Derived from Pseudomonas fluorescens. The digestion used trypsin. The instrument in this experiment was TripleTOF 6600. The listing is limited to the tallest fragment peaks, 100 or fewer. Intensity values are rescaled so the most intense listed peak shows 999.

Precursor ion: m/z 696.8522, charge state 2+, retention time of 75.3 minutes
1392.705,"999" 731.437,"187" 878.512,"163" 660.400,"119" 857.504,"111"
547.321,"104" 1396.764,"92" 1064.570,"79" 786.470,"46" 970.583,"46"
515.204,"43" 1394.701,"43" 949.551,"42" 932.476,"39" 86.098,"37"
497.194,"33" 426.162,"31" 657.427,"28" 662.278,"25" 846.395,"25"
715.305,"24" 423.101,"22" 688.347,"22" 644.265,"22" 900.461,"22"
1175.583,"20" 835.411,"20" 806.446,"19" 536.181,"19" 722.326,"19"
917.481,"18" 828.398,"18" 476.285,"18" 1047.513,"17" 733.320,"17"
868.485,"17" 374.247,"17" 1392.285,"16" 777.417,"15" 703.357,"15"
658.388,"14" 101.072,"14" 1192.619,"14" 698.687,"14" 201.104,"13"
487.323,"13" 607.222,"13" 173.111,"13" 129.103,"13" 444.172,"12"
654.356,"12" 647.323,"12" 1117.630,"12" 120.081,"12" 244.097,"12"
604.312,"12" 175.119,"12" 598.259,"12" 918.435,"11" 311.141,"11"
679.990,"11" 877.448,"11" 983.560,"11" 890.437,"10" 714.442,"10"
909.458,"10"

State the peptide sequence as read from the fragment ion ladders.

With a charge of 2+, the precursor at m/z 696.8522 amounts to 1391.690 Da as a neutral molecule.

y ladder, read from the C-terminal end, beginning with water plus a proton (19.018):
y1 175.119: +156.101 = R
y? 476.285: +301.166 = a gap, not read here
y? 547.321: +71.036 = A
y? 660.400: +113.079 = L/I
y? 731.437: +71.037 = A
y? 878.512: +147.075 = F
y? 949.551: +71.039 = A
y? 1064.570: +115.019 = D
y? 1192.619: +128.049 = Q
MH+ exceeds the last y ion by 200.08, corresponding to a gap that fits A + E (order open)

From a start of one proton (1.007), the b ions read from the N-terminal end:
b? 444.172: +443.165 = a gap, not read here
b? 515.204: +71.032 = A
b? 662.278: +147.074 = F
b? 733.320: +71.042 = A
b? 846.395: +113.075 = L/I

These singly charged ions give only part of the sequence: [gap 200.08]QDAFALA[gap 301.166]R. L stands for leucine or isoleucine, which have the same mass.

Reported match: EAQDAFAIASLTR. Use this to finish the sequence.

EA weighs 200.080, for the gap of 200.08.
SLT weighs 301.164, for the gap of 301.166.
Its calculated mass is 1391.704 Da, and the precursor gives 1391.690.

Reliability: 90%
Interpreted peaks:
mz,ion
86.098,imm(L/I)
101.072,imm(Q)
120.081,imm(F)
175.119,y1
311.141,b3-H2O
426.162,b4-H2O
444.172,b4
476.285,y4
497.194,b5-H2O
515.204,b5
547.321,y5
644.265,b6-H2O
660.400,y6
662.278,b6
688.347,parent-NH3(2+)
715.305,b7-H2O
731.437,y7
733.320,b7
828.398,b8-H2O
846.395,b8
878.512,y8
949.551,y9
1064.570,y10
1175.583,y11-NH3
1192.619,y11
1392.705,parent